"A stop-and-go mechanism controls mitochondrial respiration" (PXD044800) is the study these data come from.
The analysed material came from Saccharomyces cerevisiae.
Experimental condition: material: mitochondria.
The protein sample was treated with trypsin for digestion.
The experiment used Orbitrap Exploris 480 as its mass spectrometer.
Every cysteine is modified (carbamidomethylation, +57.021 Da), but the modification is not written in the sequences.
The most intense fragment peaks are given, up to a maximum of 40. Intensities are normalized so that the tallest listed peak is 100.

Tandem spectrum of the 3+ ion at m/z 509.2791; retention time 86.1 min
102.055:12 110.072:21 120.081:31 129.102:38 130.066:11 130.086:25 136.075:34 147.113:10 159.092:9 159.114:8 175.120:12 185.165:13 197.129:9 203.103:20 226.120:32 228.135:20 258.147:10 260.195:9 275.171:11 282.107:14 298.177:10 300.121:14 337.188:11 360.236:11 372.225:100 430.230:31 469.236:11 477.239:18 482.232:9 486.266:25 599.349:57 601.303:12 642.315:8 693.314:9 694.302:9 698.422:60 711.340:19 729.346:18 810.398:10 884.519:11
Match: TTINPDSVVLNPQK (near certain, 99%)
Modifications: none | Chemical formula: C66H112N18O23 | Theoretical neutral mass: 1524.8148 Da | Mass error: +0.5 ppm | Bond coverage: 10 of 13 | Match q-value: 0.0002 | Protein match: Acyl-coenzyme A oxidase (POX1, P13711) | Observed mass: 1524.815 Da
Annotation: {"372.225": "y3", "698.422": "y6", "599.349": "y5", "129.102": "y1-H2O", "226.120": "int PQ", "430.230": "b4", "486.266": "y4", "130.086": "y1-NH3", "203.103": "b2", "228.135": "int IN", "711.340": "b7-H2O", "729.346": "b7", "300.121": "int PDS", "282.107": "int PDS-H2O", "275.171": "y2", "884.519": "y8", "469.236": "y4-NH3", "810.398": "b8-H2O", "298.177": "b3-H2O", "147.113": "y1", "258.147": "y2-NH3", "642.315": "b6"}